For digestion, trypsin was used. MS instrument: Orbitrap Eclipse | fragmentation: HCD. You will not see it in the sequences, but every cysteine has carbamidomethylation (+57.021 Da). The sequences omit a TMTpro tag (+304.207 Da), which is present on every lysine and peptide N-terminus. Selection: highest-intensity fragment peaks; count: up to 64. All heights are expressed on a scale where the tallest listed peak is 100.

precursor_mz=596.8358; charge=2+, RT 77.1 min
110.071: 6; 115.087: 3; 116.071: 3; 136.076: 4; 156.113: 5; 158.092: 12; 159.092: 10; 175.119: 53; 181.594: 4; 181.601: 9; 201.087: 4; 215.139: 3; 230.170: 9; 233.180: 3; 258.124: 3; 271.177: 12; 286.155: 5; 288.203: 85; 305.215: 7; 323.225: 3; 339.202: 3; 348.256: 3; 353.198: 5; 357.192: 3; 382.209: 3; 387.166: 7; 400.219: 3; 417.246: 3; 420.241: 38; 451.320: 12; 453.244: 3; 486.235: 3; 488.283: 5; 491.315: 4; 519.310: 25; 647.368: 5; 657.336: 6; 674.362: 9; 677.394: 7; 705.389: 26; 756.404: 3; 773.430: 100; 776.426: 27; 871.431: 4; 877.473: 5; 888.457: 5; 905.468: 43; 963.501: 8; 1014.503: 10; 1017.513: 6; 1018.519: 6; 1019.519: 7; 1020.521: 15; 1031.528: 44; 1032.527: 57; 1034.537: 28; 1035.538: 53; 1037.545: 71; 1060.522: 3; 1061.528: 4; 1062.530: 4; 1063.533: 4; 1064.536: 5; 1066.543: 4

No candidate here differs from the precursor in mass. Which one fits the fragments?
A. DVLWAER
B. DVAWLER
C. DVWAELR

Answer: C

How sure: 0.99
What each peak is:
| m/z | ion |
|---|---|
| 175.12 | y1 |
| 288.20 | y2 |
| 417.25 | y3 |
| 488.28 | y4 |
| 674.36 | y5 |
| 773.43 | y6 |
| 420.24 | b1 |
| 519.31 | b2 |
| 705.39 | b3 |
| 776.43 | b4 |
| 905.47 | b5 |
| 158.09 | y1-NH3 |
| 271.18 | y2-NH3 |
| 400.22 | y3-NH3 |
| 657.34 | y5-NH3 |
| 756.40 | y6-NH3 |
| 491.32 | a2 |
| 677.39 | a3 |
| 877.47 | a5 |
| 201.09 | AE internal |
| 258.12 | WA internal |
| 286.16 | VW internal |
| 357.19 | VWA internal |
| 387.17 | WAE internal |
| 486.24 | VWAE internal |
| 159.09 | imm. W |
| 305.22 | intact tag |